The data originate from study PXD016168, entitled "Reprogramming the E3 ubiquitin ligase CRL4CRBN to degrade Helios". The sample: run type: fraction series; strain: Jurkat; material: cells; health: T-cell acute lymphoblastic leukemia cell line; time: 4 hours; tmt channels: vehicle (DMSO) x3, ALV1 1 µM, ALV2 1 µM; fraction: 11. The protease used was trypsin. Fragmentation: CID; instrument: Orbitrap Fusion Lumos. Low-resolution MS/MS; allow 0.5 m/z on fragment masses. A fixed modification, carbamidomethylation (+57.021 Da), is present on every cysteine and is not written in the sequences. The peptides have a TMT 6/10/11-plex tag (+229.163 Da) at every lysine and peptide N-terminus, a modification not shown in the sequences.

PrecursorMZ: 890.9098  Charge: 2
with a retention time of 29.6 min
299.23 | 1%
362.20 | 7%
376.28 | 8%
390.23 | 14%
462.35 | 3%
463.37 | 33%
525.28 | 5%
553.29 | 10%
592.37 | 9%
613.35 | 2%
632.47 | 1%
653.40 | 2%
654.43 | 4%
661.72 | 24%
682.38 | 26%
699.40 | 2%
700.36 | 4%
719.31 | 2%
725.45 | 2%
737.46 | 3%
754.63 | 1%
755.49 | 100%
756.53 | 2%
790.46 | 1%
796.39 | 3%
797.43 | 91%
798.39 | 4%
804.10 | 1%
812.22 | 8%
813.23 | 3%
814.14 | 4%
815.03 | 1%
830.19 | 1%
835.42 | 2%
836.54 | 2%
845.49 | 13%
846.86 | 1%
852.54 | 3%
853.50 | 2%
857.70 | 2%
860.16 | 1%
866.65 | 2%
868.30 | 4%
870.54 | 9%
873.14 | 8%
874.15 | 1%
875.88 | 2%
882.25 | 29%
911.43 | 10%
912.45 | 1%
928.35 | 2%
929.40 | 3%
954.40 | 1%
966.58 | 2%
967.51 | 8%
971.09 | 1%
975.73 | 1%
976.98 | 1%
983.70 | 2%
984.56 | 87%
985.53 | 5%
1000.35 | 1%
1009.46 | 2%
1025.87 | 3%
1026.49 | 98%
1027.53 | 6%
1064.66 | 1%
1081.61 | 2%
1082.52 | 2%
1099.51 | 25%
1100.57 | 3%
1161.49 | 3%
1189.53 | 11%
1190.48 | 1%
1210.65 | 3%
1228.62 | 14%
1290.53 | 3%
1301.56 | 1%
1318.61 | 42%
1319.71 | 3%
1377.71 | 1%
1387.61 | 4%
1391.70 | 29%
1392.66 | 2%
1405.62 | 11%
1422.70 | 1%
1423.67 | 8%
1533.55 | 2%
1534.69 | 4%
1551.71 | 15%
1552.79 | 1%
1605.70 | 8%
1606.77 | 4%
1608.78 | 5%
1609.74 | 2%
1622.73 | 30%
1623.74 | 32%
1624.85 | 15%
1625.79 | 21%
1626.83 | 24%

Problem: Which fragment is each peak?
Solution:
y1 +K	376.28
y2 +S	463.37
y3 +E	592.37
y4 +Y	755.49
y5 +D	870.54
y6 +N	984.56
y7 +D	1099.51
y8 +E	1228.62
y9 +Y	1391.70
b1 +C	390.23
b2 +Y	553.29
b3 +E	682.38
b4 +D	797.43
b5 +N	911.43
b6 +D	1026.49
b7 +Y	1189.53
b8 +E	1318.61
b9 +S	1405.62
y4-H2O	737.46
y5-H2O	852.54
y6-NH3	967.51
y7-H2O	1081.61
y8-H2O	1210.65
b6-NH3	1009.46
b9-H2O	1387.61
a1	362.20
a2	525.28
a3	654.43
a7	1161.49
a8	1290.53
parent-H2O(2+)	882.25
y4 13C	756.53
b4 13C	798.39
b5 13C	912.45
y6 13C	985.53
b6 13C	1027.53
y7 13C	1100.57
b7 13C	1190.48
b8 13C	1319.71
y9 13C	1392.66

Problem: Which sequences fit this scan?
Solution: CYEDNDYESK
Confidence in the match: almost certain, 99%

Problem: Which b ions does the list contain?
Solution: b1, b2, b3, b4, b5, b6, b7, b8 and b9.

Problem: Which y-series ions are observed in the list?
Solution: y1, y2, y3, y4, y5, y6, y7, y8 and y9.

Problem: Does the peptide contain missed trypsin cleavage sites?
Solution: Zero.